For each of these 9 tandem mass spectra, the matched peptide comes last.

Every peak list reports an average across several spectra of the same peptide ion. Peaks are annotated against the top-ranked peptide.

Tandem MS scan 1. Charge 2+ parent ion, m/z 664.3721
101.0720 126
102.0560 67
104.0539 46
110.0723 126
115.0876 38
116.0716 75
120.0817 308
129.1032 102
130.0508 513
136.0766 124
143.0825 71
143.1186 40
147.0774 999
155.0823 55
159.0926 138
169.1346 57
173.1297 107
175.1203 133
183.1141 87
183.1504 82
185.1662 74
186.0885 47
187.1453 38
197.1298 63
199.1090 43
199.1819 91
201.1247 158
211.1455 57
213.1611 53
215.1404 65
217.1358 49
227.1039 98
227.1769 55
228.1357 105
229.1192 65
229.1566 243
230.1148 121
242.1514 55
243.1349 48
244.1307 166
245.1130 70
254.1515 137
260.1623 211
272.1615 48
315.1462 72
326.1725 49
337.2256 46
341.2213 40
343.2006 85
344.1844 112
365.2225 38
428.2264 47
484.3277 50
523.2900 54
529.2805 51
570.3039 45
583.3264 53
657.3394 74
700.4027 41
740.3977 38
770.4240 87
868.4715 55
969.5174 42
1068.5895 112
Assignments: 147.08 is y1 +Q, 260.16 is y2 +L, 201.12 is b2 +VT, 272.16 is b3 +A, 343.20 is b4 +A, 529.28 is b5 +W, 657.34 is b6 +Q, 770.42 is b7 +I, 1068.59 is b10 +LNA, 130.05 is y1-NH3, 242.15 is y2-H2O, 243.13 is y2-NH3, 183.11 is b2-H2O, 254.15 is b3-H2O, 173.13 is a2, 115.09 is internal AA-CO, 143.08 is internal AA, 186.09 is internal NA, 199.18 is internal IL-CO, 227.18 is internal IL, 228.14 is internal LN, 244.13 is internal TAA, 315.15 is internal WQ, 341.22 is internal ILN, 428.23 is internal WQI, 101.07 is Imm-Q, 159.09 is Imm-W
Top hit: VTAAWQILNALQ (confident, 99%)
Formula: C61H98N16O17 | Calculated monoisotopic mass: 1326.7296 Da | Order taken from the database: V1-T2, L8-A10

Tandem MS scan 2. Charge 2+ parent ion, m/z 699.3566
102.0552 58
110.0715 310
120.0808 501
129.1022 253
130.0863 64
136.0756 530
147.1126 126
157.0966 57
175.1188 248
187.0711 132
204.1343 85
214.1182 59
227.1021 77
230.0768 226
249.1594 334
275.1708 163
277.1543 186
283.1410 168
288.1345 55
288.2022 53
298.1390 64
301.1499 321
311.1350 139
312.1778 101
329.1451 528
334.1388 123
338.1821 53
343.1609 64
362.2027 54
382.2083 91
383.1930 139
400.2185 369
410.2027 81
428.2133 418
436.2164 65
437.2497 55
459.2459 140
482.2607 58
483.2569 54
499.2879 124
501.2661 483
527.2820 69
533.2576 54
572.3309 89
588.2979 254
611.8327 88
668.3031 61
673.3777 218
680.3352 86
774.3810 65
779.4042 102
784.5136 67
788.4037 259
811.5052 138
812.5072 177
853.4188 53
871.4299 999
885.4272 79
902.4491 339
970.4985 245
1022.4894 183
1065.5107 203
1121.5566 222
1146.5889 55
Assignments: 147.11 is y1 +K, 204.13 is y2 +G, 275.17 is y3 +A, 501.27 is y5 +PE, 588.30 is y6 +S, 774.38 is y7 +W, 871.43 is y8 +P, 436.22 is y8 2+, 970.50 is y9 +V, 329.15 is b4, 428.21 is b5 +V, 527.28 is b6 +V, 129.10 is y1-H2O, 130.09 is y1-NH3, 483.26 is y5-H2O, 853.42 is y8-H2O, 311.14 is b4-H2O, 410.20 is b5-H2O, 301.15 is a4, 400.22 is a5, 499.29 is a6, 214.12 is internal GGV, 230.08 is internal N[+0.9840]GG, 298.14 is internal PEA, 668.30 is internal PWSPEA, 102.06 is Imm-E
Top hit: VN[+0.9840]GGVVPWSPEAGK (confident, 99%)
Formula: C63H96N16O20 | Calculated monoisotopic mass: 1396.6987 Da | Order taken from the database: V1-G4, P10-E11

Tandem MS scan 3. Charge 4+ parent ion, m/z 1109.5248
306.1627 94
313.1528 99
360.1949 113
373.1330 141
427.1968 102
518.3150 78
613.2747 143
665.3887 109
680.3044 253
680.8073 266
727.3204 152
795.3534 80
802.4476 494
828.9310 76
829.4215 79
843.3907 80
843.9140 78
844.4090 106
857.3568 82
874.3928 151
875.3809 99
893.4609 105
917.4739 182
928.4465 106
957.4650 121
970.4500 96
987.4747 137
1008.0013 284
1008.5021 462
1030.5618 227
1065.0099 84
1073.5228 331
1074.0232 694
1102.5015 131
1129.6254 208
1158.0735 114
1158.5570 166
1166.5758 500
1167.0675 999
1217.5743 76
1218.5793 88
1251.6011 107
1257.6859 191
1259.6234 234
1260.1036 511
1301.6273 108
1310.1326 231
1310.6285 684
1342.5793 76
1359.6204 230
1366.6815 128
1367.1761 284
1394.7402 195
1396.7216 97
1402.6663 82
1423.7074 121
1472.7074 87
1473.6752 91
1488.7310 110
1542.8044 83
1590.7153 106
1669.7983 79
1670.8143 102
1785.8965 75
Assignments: 306.16 is y2 +MR, 518.32 is y4 +LV, 665.39 is y5 +F, 802.45 is y6 +H, 917.47 is y7 +D, 1030.56 is y8 +I, 1129.63 is y9 +V, 1257.69 is y10 +Q, 1394.74 is y11 +H, 828.93 is y13 2+ +N[+0.9840]F, 1785.90 is y14 +E, 893.46 is y14 2+, 1008.50 is y16 2+ +TE, 1074.02 is y17 2+ +M, 1167.07 is y18 2+ +W, 1260.10 is y19 2+ +W, 1310.63 is y20 2+ +T, 1367.18 is y21 2+ +L, 1423.71 is y22 2+ +L, 1073.52 is y25 3+ +DQE, 843.39 is b7, 1217.57 is b10 +NFL, 1065.01 is y17-H2O 2+, 1158.07 is y18-H2O 2+, 1158.56 is y18-NH3 2+, 1251.60 is y19-NH3 2+, 1301.63 is y20-H2O 2+, 313.15 is internal PQS, 427.20 is internal PQSN, 613.27 is internal PQSNW, 727.32 is internal PQSNWN, 829.42 is y13 2+ isotope, 1218.58 is b10 isotope
Top hit: VMPQSNWNFLDQELLTWWMTEEN[+0.9840]FHQVIDHFLVMR (confident, 99%)
Formula: C204H292N50O56S3 | Calculated monoisotopic mass: 4434.0700 Da | Source protein: Uncharacterized HTH-type transcriptional regulator YieP (yieP, P31475) | Taxon: Escherichia coli | Order taken from the database: V1-W7, N8-L10, D11-E13, T20-E21, N23-F24, L32-V33, M34-R35

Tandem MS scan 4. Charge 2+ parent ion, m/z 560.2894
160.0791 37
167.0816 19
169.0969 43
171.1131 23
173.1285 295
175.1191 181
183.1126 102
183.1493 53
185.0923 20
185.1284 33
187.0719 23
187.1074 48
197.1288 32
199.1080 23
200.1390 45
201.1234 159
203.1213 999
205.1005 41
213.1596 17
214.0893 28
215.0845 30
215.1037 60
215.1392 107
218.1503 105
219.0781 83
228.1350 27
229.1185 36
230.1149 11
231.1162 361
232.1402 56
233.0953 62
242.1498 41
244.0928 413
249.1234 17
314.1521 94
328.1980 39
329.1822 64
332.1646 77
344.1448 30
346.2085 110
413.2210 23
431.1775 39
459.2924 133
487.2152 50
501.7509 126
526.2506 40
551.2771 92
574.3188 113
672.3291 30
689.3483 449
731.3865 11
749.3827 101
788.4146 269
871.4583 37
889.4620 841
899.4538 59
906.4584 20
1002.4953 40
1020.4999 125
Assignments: 218.15 is y2 +AK, 346.21 is y3 +Q, 459.29 is y4 +L, 574.32 is y5 +D, 689.35 is y6 +D, 788.41 is y7 +V, 889.46 is y8 +T, 1020.50 is y9 +M, 231.12 is b2 +VM, 332.16 is b3 +T, 200.14 is y2-H2O, 201.12 is y2-NH3, 328.20 is y3-H2O, 329.18 is y3-NH3, 871.46 is y8-H2O, 1002.50 is y9-H2O, 501.75 is y9-H2O 2+, 314.15 is b3-H2O, 413.22 is b4-H2O, 203.12 is a2, 187.11 is internal VD-CO, 205.10 is internal MT-CO, 215.08 is internal MT-H2O, 215.10 is internal VD, 229.12 is internal DL, 233.10 is internal MT, 242.15 is internal LQ, 344.14 is internal DDL, 431.18 is internal TVDD
Top hit: VMTVDDLQAK (confident, 99%)
Formula: C47H82N12O17S | Calculated monoisotopic mass: 1118.5642 Da | Source protein: Transcription termination/antitermination protein NusA (nusA, P0AFF6) | Taxon: Escherichia coli | Order taken from the database: A9-K10

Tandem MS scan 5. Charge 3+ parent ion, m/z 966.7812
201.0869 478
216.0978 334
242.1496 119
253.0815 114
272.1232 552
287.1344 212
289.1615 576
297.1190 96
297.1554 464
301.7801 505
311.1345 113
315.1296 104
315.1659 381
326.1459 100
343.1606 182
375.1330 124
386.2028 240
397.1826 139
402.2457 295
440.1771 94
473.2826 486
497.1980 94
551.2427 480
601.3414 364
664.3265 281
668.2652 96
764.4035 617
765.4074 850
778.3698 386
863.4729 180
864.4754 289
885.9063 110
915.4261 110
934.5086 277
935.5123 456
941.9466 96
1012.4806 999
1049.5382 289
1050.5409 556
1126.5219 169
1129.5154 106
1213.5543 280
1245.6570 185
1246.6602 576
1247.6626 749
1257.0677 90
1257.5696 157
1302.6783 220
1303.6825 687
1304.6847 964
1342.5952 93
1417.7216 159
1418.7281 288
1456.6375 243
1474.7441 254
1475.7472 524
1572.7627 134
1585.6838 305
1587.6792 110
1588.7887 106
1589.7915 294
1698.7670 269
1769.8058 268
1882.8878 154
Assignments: 551.24 is y5, 664.33 is y6 +L, 778.37 is y7 +N, 915.43 is y8 +H, 1012.48 is y9 +P, 1126.52 is y10 +N, 1213.55 is y11 +S, 1342.60 is y12 +E, 1456.64 is y13 +N, 1585.68 is y14 +E, 1698.77 is y15 +L, 1769.81 is y16 +A, 1882.89 is y17 +L, 941.95 is y17 2+, 1257.07 is y23 2+, 315.17 is b3 +VSQ, 386.20 is b4 +A, 297.16 is b3-H2O, 287.13 is internal SQA, 315.13 is internal AQD, 375.13 is internal DC[+57.0215]V, 1257.57 is y23 2+ isotope
Top hit: VSQAGAQDC[+57.0215]VLALENESNPHNLGGMMR (confident, 99%)
Formula: C117H192N38O42S3 | Calculated monoisotopic mass: 2897.3218 Da | Source protein: Uncharacterized tRNA/rRNA methyltransferase YfiF (yfiF, P0AGJ5) | Taxon: Escherichia coli | Order taken from the database: V1-Q3, G5-V10, G23-R27

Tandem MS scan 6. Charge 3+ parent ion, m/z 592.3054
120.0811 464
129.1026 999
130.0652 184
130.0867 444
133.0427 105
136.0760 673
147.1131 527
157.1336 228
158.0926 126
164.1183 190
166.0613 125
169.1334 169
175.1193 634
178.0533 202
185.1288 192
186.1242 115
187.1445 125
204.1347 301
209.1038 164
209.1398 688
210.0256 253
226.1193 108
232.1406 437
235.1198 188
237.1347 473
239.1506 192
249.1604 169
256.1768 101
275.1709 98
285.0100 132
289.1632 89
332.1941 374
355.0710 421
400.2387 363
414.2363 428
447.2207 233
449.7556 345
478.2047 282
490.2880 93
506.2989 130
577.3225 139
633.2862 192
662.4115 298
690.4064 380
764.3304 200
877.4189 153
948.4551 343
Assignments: 147.11 is y1 +K, 204.13 is y2 +G, 275.17 is y3 +A, 332.19 is y4 +G, 447.22 is y5 +N[+0.9840], 633.29 is y7 +GE, 764.33 is y8 +M, 877.42 is y9 +L, 948.46 is y10 +A, 256.18 is b2 +VR, 490.29 is b4 +PH, 577.32 is b5 +S, 289.16 is b5 2+, 690.41 is b6 +I, 414.24 is b7 2+ +H, 449.76 is b8 2+ +A, 506.30 is b9 2+ +L, 129.10 is y1-H2O, 130.09 is y1-NH3, 186.12 is y2-H2O, 239.15 is b2-NH3, 120.08 is b2-NH3 2+, 237.13 is b4-NH3 2+, 662.41 is a6, 157.13 is internal AL-CO, 185.13 is internal AL, 209.10 is internal HA, 235.12 is internal PH
Top hit: VRPHSIHALMGEN[+0.9840]GAGK (confident, 99%)
Formula: C75H123N25O23S | Calculated monoisotopic mass: 1773.8944 Da | Source protein: Galactose/methyl galactoside import ATP-binding protein MglA (mglA, P0AAG8) | Taxon: Escherichia coli | Order taken from the database: V1-R2, P3-H4, G11-E12

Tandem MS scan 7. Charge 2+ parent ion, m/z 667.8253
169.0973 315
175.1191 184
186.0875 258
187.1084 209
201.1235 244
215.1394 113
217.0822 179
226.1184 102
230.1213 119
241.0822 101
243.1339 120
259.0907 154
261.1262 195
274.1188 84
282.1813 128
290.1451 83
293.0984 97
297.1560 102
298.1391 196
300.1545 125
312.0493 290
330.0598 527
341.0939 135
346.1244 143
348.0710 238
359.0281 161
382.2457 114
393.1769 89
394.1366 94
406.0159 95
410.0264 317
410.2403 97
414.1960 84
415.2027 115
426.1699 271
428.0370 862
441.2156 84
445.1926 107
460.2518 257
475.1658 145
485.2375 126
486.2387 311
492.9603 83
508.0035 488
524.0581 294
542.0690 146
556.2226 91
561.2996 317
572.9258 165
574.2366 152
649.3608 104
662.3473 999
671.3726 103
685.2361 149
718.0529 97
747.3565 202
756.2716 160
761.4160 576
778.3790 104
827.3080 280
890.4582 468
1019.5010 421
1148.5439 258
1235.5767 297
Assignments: 175.12 is y1 +R, 290.15 is y2 +D, 460.25 is y4 +GL, 561.30 is y5 +T, 662.35 is y6 +T, 761.42 is y7 +V, 890.46 is y8 +E, 1019.50 is y9 +E, 1148.54 is y10 +E, 1235.58 is y11 +S, 187.11 is b2 +VS, 445.19 is b4 +EE, 574.24 is b5 +E, 169.10 is b2-H2O, 298.14 is b3-H2O, 556.22 is b5-H2O, 346.12 is internal SEE, 475.17 is internal SEEE
Top hit: VSEEEVTTGLDR (confident, 99%)
Formula: C54H91N15O24 | Calculated monoisotopic mass: 1333.6361 Da | Source protein: Succinylornithine transaminase (astC, P77581) | Taxon: Escherichia coli | Order taken from the database: G9-L10

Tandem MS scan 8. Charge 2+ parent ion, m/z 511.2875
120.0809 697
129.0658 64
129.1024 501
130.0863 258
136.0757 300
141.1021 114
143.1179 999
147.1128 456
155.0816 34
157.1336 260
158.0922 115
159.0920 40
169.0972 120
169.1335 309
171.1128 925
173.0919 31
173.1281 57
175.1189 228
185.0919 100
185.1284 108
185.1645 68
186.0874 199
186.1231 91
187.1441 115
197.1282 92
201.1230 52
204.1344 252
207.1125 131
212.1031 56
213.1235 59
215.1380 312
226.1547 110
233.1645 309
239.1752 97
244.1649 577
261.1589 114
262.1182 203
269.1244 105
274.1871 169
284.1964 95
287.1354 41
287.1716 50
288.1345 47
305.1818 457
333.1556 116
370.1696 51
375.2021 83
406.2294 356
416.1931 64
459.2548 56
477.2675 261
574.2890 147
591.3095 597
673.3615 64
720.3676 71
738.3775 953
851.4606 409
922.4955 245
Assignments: 147.11 is y1 +K, 204.13 is y2 +G, 305.18 is y3 +T, 406.23 is y4 +T, 477.27 is y5 +A, 591.31 is y6 +N, 738.38 is y7 +F, 851.46 is y8 +I, 922.50 is y9 +A, 171.11 is b2 +VA, 284.20 is b3 +I, 129.10 is y1-H2O, 130.09 is y1-NH3, 186.12 is y2-H2O, 287.17 is y3-H2O, 459.25 is y5-H2O, 720.37 is y7-H2O, 143.12 is a2, 155.08 is internal AT-H2O, 157.13 is internal AI-CO, 158.09 is internal NA-CO, 173.09 is internal AT, 185.13 is internal AI, 186.09 is internal NA, 233.16 is internal IF-CO, 261.16 is internal IF, 262.12 is internal FN, 269.12 is internal NAT-H2O, 287.14 is internal NAT, 333.16 is internal FNA, 375.20 is internal IFN, 120.08 is Imm-F
Top hit: VAIFNATTGK (confident, 99%)
Formula: C46H76N12O14 | Calculated monoisotopic mass: 1020.5604 Da | Order taken from the database: none

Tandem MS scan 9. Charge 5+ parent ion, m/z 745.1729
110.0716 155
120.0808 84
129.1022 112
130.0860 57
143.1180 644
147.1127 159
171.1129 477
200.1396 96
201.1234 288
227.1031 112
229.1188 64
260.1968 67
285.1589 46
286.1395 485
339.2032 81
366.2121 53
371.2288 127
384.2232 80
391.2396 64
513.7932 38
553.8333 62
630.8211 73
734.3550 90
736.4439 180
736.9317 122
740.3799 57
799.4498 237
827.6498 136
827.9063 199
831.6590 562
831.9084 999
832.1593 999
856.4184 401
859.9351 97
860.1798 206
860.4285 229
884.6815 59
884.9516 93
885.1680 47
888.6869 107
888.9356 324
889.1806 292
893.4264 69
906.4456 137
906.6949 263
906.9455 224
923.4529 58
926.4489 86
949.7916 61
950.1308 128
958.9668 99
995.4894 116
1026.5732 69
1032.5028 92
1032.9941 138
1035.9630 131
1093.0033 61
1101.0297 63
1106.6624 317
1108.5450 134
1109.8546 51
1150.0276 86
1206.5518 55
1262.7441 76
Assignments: 147.11 is y1 +K, 260.20 is y2 +L, 391.24 is y3 +M, 799.45 is y7, 1026.57 is y9 +NL, 513.79 is y9 2+, 923.45 is y16 2+, 958.97 is y17 2+ +A, 1032.50 is y18 2+ +F, 1101.03 is y19 2+ +H, 734.36 is y19 3+, 949.79 is y25 3+, 995.49 is y26 3+ +H, 1108.55 is y29 3+ +PEL, 171.11 is b2 +VA, 286.14 is b3 +D, 129.10 is y1-H2O, 130.09 is y1-NH3, 740.38 is y13-H2O 2+, 143.12 is a2, 110.07 is Imm-H, 120.08 is Imm-F, 950.13 is y25 3+ isotope, 1032.99 is y18 2+ isotope
Top hit: VADIPELHAVSEFIHFAC[+57.0215]TSEDINNLSHALMLK (fairly confident, 90%)
Formula: C165H257N43O51S2 | Calculated monoisotopic mass: 3720.8280 Da | Order taken from the database: V1-A2, P5-L7, A9-I14, C18-N24, N25-L26, S27-L30

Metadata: Biological source: Escherichia coli. Acquired with HCD fragmentation.